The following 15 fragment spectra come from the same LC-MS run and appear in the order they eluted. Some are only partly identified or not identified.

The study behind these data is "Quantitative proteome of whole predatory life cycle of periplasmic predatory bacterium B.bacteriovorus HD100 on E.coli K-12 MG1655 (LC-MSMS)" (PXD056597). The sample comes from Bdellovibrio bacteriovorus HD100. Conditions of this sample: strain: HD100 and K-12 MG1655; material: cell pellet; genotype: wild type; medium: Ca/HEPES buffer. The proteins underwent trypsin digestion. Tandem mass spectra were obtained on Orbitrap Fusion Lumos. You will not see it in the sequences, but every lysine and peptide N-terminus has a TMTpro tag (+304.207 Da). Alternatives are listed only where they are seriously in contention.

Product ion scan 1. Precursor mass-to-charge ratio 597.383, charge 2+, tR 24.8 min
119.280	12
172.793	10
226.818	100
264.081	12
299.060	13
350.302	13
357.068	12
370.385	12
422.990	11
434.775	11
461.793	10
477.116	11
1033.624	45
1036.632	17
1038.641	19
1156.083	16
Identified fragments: no ion series assigned
Call: not identified

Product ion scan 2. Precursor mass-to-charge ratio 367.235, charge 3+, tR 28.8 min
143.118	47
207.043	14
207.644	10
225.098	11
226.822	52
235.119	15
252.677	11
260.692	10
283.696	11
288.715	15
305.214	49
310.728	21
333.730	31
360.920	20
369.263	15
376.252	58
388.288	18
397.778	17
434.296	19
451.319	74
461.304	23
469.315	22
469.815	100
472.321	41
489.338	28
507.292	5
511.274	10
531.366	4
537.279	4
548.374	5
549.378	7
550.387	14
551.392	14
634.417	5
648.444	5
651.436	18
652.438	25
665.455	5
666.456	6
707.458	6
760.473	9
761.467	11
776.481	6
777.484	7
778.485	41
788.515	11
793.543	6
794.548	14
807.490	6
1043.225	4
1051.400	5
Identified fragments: no ion series assigned
Call: no confident match

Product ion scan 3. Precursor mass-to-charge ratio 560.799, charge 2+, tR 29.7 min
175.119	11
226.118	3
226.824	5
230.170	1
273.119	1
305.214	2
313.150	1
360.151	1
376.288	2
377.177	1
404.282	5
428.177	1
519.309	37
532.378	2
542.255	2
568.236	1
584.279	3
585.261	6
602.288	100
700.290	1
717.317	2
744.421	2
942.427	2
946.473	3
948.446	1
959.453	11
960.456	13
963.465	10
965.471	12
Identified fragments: 175.119 = y1 | 377.177 = y3 | 602.288 = y5 | 717.317 = y6 | 404.282 = b1 | 519.309 = b2 | 744.421 = b4 | 946.473 = b6 | 273.119 = y2-NH3 | 360.151 = y3-NH3 | 584.279 = y5-H2O | 585.261 = y5-NH3 | 700.290 = y6-NH3 | 376.288 = a1 | 226.118 = internal PQ | 313.150 = internal PQS | 428.177 = internal DPQS | 305.214 = whole tag
Call: VDPQSDR [about even, 60%]

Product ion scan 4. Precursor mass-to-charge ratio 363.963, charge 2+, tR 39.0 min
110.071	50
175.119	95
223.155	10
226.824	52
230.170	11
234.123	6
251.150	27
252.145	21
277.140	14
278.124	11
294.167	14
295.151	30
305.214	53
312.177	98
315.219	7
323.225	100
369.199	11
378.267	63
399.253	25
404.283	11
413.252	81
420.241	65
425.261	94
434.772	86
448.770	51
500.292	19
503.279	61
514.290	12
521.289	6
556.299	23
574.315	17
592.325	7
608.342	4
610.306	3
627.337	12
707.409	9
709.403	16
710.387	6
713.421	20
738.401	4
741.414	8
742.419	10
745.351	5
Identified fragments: no ion series assigned
Call: unassigned

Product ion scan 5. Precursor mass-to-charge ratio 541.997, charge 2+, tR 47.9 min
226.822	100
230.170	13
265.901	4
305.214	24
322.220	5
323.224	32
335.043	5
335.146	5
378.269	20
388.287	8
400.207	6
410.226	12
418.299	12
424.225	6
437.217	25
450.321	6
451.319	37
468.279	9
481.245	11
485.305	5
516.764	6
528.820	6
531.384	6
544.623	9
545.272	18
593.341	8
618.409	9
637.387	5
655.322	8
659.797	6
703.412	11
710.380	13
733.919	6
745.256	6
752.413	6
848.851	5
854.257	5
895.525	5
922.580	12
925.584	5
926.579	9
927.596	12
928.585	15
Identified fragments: no ion series assigned
Call: no reliable match

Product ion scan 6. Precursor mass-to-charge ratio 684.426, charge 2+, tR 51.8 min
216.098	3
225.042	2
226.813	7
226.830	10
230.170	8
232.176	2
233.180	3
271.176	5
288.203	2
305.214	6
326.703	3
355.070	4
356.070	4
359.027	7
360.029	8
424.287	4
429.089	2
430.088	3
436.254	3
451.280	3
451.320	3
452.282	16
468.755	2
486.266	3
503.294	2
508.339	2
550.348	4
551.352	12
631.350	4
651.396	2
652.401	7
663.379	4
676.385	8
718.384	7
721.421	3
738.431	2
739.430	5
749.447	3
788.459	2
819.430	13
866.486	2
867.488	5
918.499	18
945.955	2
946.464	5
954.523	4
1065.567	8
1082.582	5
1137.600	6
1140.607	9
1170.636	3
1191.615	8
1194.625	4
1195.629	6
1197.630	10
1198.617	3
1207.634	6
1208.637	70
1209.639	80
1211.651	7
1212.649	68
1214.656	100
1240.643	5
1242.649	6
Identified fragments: no ion series assigned
Call: none found
A peptide near this m/z would explain some peaks: FVTSQSQLR (2+), giving 288.203 = y2 | 503.294 = y4 | 551.352 = b2 | 631.350 = y5 | 652.401 = b3 | 718.384 = y6 | 739.430 = b4 | 819.430 = y7 | 867.488 = b5 | 918.499 = y8 | 954.523 = b6 | 1082.582 = b7

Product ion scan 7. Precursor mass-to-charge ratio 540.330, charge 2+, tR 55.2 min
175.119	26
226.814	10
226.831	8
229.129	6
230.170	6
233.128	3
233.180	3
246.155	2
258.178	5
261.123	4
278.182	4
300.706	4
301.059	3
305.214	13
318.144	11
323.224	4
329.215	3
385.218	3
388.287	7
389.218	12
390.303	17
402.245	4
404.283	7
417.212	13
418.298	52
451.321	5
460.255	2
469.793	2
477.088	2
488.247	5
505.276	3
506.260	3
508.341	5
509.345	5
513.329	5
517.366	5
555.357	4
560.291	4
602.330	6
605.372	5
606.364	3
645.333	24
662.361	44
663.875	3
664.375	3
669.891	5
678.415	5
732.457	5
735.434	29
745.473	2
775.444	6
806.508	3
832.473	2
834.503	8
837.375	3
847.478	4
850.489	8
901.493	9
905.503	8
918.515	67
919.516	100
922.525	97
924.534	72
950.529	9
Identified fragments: 175.119 = y1 | 246.155 = y2 | 402.245 = y4 | 662.361 = y6 | 418.298 = b1 | 678.415 = b3 | 735.434 = b4 | 834.503 = b5 | 229.129 = y2-NH3 | 385.218 = y4-NH3 | 645.333 = y6-NH3 | 390.303 = a1 | 806.508 = a5 | 318.144 = internal PYG | 417.212 = internal PYGV | 488.247 = internal PYGVA | 305.214 = whole tag
Call: LPYGVAR [more likely than not, 65%]

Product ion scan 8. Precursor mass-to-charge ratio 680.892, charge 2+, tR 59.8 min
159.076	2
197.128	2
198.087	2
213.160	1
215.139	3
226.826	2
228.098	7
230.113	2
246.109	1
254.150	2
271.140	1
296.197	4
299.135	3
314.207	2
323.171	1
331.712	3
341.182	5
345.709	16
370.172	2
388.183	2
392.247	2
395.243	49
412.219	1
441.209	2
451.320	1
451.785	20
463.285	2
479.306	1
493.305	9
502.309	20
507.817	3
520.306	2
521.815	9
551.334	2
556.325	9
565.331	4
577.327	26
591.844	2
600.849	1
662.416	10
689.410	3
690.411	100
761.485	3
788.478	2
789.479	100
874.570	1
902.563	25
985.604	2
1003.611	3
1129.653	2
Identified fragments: no ion series assigned
Call: not identified

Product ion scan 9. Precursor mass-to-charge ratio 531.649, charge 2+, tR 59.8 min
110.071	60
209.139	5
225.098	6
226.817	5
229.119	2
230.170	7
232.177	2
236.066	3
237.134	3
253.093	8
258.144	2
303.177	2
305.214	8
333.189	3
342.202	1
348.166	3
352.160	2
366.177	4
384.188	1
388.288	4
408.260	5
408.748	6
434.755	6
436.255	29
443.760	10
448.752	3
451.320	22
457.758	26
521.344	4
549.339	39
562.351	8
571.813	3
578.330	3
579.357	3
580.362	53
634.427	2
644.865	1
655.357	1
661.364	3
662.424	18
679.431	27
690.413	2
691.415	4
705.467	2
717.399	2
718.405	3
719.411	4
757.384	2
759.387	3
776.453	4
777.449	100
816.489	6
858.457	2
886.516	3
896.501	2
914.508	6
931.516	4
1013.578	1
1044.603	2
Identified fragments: no ion series assigned
Call: unidentified
A peptide near this m/z would explain some peaks: MLIDHVEK (3+), giving 451.320 = y1 | 549.339 = b2 | 580.362 = y2 | 662.424 = b3 | 679.431 = y3 | 777.449 = b4 | 816.489 = y4 | 914.508 = b5 | 931.516 = y5 | 1013.578 = b6 | 1044.603 = y6

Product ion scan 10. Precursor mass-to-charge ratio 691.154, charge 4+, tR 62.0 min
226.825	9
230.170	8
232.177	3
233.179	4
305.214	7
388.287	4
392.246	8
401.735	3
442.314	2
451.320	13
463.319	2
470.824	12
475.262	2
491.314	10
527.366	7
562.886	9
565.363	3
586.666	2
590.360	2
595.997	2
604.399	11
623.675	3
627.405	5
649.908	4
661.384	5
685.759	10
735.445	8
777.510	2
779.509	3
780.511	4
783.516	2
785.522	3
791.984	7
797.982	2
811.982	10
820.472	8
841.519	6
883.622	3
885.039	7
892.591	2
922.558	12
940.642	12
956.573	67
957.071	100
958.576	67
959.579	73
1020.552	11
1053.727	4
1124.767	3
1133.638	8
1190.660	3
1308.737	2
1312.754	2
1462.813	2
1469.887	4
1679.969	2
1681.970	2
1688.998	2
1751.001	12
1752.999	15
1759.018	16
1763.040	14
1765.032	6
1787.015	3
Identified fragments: no ion series assigned
Call: not identified
A peptide near this m/z would explain some peaks: SVLSEEALGKK (3+), giving 451.320 = y1 | 491.314 = b2 | 604.399 = b3 | 820.472 = b5 | 883.622 = y2 | 940.642 = y3 | 1020.552 = b7 | 1053.727 = y4 | 1124.767 = y5 | 1133.638 = b8 | 1190.660 = b9 | 1469.887 = y8

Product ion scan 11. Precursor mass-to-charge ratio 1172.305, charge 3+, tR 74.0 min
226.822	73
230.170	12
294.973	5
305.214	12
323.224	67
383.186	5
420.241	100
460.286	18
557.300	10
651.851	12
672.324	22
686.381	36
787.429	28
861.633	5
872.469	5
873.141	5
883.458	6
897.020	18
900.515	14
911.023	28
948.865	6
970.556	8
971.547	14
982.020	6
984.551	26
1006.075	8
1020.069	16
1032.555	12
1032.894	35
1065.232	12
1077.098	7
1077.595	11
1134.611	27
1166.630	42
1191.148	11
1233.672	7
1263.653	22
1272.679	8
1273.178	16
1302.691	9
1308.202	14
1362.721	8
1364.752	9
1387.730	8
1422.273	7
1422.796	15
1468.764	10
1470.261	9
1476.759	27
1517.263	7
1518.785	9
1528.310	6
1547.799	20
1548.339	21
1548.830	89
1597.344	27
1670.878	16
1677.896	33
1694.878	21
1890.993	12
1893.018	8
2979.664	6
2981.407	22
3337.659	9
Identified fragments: no ion series assigned
Call: none found

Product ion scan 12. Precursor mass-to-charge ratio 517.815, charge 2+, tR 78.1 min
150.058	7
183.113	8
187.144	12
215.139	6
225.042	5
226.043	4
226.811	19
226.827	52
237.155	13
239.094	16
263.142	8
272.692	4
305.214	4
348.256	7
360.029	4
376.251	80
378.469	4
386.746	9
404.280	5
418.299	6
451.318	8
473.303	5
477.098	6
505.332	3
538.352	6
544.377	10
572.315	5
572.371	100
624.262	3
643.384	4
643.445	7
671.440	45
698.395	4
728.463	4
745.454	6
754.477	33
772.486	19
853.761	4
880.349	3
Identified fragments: no ion series assigned
Call: none found

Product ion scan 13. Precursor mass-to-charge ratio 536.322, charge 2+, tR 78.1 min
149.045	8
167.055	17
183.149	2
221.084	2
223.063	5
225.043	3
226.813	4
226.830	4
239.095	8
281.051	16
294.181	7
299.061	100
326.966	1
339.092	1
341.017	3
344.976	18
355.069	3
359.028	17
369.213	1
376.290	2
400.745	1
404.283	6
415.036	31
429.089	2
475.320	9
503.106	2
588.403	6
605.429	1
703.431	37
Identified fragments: no ion series assigned
Call: none found

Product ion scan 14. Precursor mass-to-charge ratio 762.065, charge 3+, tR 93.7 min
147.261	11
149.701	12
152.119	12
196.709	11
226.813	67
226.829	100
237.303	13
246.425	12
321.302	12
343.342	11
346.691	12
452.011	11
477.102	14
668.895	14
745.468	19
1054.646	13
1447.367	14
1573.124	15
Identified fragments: no ion series assigned
Call: no confident match

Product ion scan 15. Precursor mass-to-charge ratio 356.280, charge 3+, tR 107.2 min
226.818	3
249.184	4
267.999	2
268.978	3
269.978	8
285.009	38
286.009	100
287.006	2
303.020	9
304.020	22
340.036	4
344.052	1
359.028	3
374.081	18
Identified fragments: no ion series assigned
Call: not identified